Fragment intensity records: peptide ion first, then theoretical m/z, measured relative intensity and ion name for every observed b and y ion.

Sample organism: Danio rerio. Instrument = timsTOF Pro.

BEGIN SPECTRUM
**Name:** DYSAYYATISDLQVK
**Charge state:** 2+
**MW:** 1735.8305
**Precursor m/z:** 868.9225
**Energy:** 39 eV
mz	Height [%]	ion
246.181	9	y2
279.098	66	b2
366.130	89	b3
374.240	25	y3
437.167	35	b4
487.324	32	y4
600.230	100	b5
602.351	20	y5
689.383	35	y6
763.293	45	b6
802.467	42	y7
834.330	22	b7
903.515	33	y8
935.378	27	b8
974.552	27	y9
1137.615	9	y10
1300.678	8	y11
END SPECTRUM

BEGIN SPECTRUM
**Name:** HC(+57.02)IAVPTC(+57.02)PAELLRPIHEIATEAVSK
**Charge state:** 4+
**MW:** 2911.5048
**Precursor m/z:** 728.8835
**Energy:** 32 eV
mz	Height [%]	ion
234.145	21	y2
298.097	18	b2
333.213	23	y3
339.673	31	b6^2
353.193	17	y7^2
390.197	26	b7^2
404.250	5	y4
409.735	23	y8^2
411.181	20	b3
470.212	29	b8^2
482.218	44	b4
542.785	39	y10^2
554.257	14	b10^2
581.286	100	b5
634.341	26	y6
647.854	16	y12^2
678.339	24	b6
705.378	21	y7
725.904	25	y13^2
779.387	11	b7
782.446	24	y14^2
809.913	4	b14^2
818.462	12	y8
838.988	22	y15^2
903.510	39	y16^2
914.982	7	b16^2
939.028	38	y17^2
939.418	25	b8
947.504	11	y9
983.511	25	b17^2
987.555	37	y18^2
1067.570	4	y19^2
1118.094	12	y20^2
1166.620	25	y21^2
END SPECTRUM

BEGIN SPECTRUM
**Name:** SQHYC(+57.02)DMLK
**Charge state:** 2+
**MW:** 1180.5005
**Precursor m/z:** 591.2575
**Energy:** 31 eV
mz	Height [%]	ion
216.098	38	b2
260.197	20	y2
353.157	48	b3
391.237	32	y3
506.264	100	y4
516.220	35	b4
666.295	20	y5
676.251	7	b5
791.278	80	b6
829.358	39	y6
922.318	38	b7
966.417	25	y7
1035.402	7	b8
END SPECTRUM

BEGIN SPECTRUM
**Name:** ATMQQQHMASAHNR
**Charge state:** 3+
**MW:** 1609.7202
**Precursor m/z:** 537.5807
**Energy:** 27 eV
mz	Height [%]	ion
289.162	19	y2
328.167	62	y6^2
393.687	33	y7^2
426.221	79	y3
432.191	17	b4
462.217	39	y8^2
497.258	55	y4
526.246	42	y9^2
560.250	26	b5
584.290	31	y5
590.275	43	y10^2
654.305	34	y11^2
655.327	60	y6
688.308	30	b6
719.825	100	y12^2
770.349	32	y13^2
786.368	45	y7
825.367	7	b7
923.426	46	y8
1051.485	9	y9
1179.544	29	y10
END SPECTRUM

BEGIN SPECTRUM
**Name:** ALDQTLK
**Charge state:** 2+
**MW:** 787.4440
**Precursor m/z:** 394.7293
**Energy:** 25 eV
mz	Height [%]	ion
260.197	57	y2
300.155	5	b3
361.245	78	y3
489.303	69	y4
529.262	17	b5
604.330	100	y5
717.414	38	y6
END SPECTRUM

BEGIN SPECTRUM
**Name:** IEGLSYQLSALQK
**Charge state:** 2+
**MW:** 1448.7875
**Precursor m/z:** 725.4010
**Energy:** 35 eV
mz	Height [%]	ion
243.134	17	b2
275.171	13	y2
300.155	100	b3
388.255	13	y3
413.239	27	b4
459.293	33	y4
500.271	15	b5
546.325	48	y5
659.409	51	y6
663.335	12	b6
787.467	94	y7
791.393	14	b7
904.477	12	b8
950.531	27	y8
991.509	9	b9
1037.563	94	y9
1062.547	14	b10
1150.647	4	y10
1175.631	12	b11
1207.668	40	y11
1336.711	16	y12
END SPECTRUM